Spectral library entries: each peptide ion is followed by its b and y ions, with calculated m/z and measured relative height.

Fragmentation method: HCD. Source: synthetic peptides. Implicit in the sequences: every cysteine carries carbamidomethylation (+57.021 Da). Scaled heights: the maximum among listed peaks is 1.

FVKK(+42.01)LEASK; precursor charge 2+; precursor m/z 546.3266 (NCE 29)
147.113 0.19 "y1"
234.145 0.15 "y2"
247.144 0.17 "b2"
305.182 0.17 "y3"
375.239 0.02 "b3"
423.258 1.00 "y7++"
434.225 0.09 "y4"
472.792 0.26 "y8++"
545.345 0.09 "b4"
547.309 0.23 "y5"
658.429 0.07 "b5"
717.414 0.46 "y6"
787.471 0.07 "b6"
845.509 0.84 "y7"
858.508 0.07 "b7"
944.578 0.06 "y8"
945.540 0.09 "b8"

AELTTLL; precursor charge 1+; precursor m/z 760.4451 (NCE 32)
201.087 1.00 "b2"
245.186 0.36 "y2"
314.171 0.79 "b3"
415.219 0.43 "b4"
516.266 0.20 "b5"
629.350 0.10 "b6"

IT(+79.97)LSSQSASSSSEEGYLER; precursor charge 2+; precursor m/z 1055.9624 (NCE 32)
175.119 0.22 "y1"
295.105 0.09 "b2"
304.162 0.09 "y2"
417.246 0.18 "y3"
637.330 0.36 "y5"
766.373 0.27 "y6"
895.416 0.17 "y7"
982.448 0.40 "y8"
1069.480 0.47 "y9"
1156.512 0.73 "y10"
1243.544 1.00 "y11"
1314.581 0.55 "y12"
1401.613 0.74 "y13"
1529.671 0.13 "y14"
1616.703 0.16 "y15"

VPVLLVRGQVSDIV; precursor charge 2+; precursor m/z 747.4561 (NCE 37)
118.086 0.04 "y1"
197.128 1.00 "b2"
231.170 0.16 "y2"
296.197 0.23 "b3"
409.281 0.15 "b4"
481.811 0.09 "b9++"
522.365 0.08 "b5"
621.433 0.03 "b6"
632.375 0.04 "b12++"
777.535 0.05 "b7"
834.556 0.02 "b8"
873.479 0.09 "y8"
962.615 0.12 "b9"
972.547 0.17 "y9"
1061.683 0.03 "b10"
1085.631 0.23 "y10"
1148.715 0.03 "b11"
1198.715 0.29 "y11"
1263.742 0.54 "b12"
1297.784 0.19 "y12"
1394.837 0.07 "y13"

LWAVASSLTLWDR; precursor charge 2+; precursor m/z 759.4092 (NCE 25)
175.119 0.05 "y1"
290.146 0.08 "y2"
300.171 0.62 "b2"
371.208 0.73 "b3"
470.276 0.24 "b4"
476.225 0.14 "y3"
541.313 0.19 "b5"
589.309 0.14 "y4"
690.357 0.24 "y5"
702.867 0.11 "y12++"
803.441 0.16 "y6"
890.473 0.27 "y7"
977.505 0.76 "y8"
1048.542 1.00 "y9"
1147.611 0.49 "y10"
1218.648 0.86 "y11"

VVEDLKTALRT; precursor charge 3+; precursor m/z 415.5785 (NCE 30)
120.066 0.02 "y1"
199.144 0.20 "b2"
276.167 0.05 "y2"
328.187 0.02 "b3"
345.219 0.15 "y6++"
389.251 0.09 "y3"
401.761 0.27 "y7++"
443.214 0.02 "b4"
459.274 0.21 "y8++"
460.288 0.33 "y4"
523.796 0.64 "y9++"
561.336 1.00 "y5"
563.335 0.03 "b10++"
573.330 0.70 "y10++"
689.430 0.28 "y6"
802.515 0.08 "y7"
917.541 0.09 "y8"
1046.584 0.02 "y9"

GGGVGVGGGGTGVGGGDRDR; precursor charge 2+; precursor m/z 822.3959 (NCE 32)
172.072 0.05 "b3"
175.119 0.64 "y1"
271.140 0.10 "b4"
290.146 0.11 "y2"
328.162 0.20 "b5"
427.230 0.07 "b6"
446.247 0.30 "y3"
552.263 0.11 "y12++"
580.774 0.10 "y13++"
609.284 0.14 "y14++"
658.819 0.09 "y15++"
675.317 0.06 "y6"
687.329 0.35 "y16++"
732.338 0.06 "y7"
736.864 0.13 "y17++"
765.374 0.20 "y18++"
813.385 1.00 "b12"
912.453 0.05 "b13"
1103.519 0.06 "y12"
1198.545 0.14 "b17"
1217.562 0.13 "y14"
1354.646 0.05 "b18"
1373.652 0.06 "y16"
1469.673 0.52 "b19"

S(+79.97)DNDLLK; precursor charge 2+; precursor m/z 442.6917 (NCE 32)
147.113 1.00 "y1"
260.197 0.56 "y2"
373.281 0.24 "y3"
488.308 0.43 "y4"
512.102 0.01 "b4"
602.351 0.49 "y5"
717.378 0.17 "y6"

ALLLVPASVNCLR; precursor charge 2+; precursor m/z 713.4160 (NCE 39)
175.119 0.08 "y1"
185.128 0.37 "b2"
288.203 0.02 "y2"
298.213 0.55 "b3"
411.297 0.07 "b4"
448.234 0.02 "y3"
458.737 0.03 "y8++"
562.277 0.03 "y4"
661.345 0.02 "y5"
748.377 0.07 "y6"
819.414 0.06 "y7"
916.467 1.00 "y8"
1015.535 0.13 "y9"
1128.619 0.06 "y10"
1241.703 0.01 "y11"

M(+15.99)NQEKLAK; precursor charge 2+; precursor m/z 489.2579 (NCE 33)
147.113 1.00 "y1"
218.150 0.64 "y2"
262.086 0.24 "b2"
331.234 0.29 "y3"
390.144 0.17 "b3"
415.740 0.09 "y7++"
459.329 0.16 "y4"
519.187 0.14 "b4"
588.372 0.25 "y5"
647.282 0.07 "b5"
716.430 0.30 "y6"
760.366 0.16 "b6"
830.473 0.24 "y7"
831.403 0.14 "b7"

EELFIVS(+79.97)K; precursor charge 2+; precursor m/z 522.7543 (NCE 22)
147.113 0.13 "y1"
259.092 0.30 "b2"
314.111 0.27 "y2"
372.177 0.07 "b3"
393.712 0.11 "y6++"
413.180 0.39 "y3"
519.245 0.06 "b4"
526.264 1.00 "y4"
673.332 0.74 "y5"
731.397 0.07 "b6"
786.416 0.35 "y6"

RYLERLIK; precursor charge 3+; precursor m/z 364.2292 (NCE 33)
147.113 0.10 "y1"
187.144 0.02 "y3++"
260.197 0.04 "y2"
320.172 0.12 "b2"
359.703 1.00 "b5++"
416.245 0.20 "b6++"
433.256 0.05 "b3"
472.787 0.06 "b7++"
562.298 0.13 "b4"
831.484 0.02 "b6"

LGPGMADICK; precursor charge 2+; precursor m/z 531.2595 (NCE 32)
147.113 0.05 "y1"
171.113 0.04 "b2"
307.143 0.11 "y2"
325.187 0.01 "b4"
420.228 0.09 "y3"
446.207 1.00 "y8++"
474.717 0.13 "y9++"
535.254 0.07 "y4"
606.292 0.20 "y5"
642.292 0.01 "b7"
737.332 0.12 "y6"
794.354 0.34 "y7"
891.406 0.08 "y8"
948.428 0.13 "y9"

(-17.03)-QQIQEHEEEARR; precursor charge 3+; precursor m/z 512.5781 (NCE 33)
175.119 0.12 "y1"
201.632 0.18 "y3++"
240.098 0.40 "b2"
266.154 0.06 "y4++"
330.675 0.08 "y5++"
353.182 0.15 "b3"
395.196 0.16 "y6++"
402.257 0.03 "y3"
463.726 0.60 "y7++"
481.241 0.02 "b4"
528.247 0.77 "y8++"
531.300 0.02 "y4"
592.276 1.00 "y9++"
610.283 0.02 "b5"
648.818 0.57 "y10++"
660.342 0.03 "y5"
681.308 0.04 "b11++"
747.342 0.02 "b6"
789.385 0.02 "y6"
1005.427 0.01 "b8"
1134.470 0.02 "b9"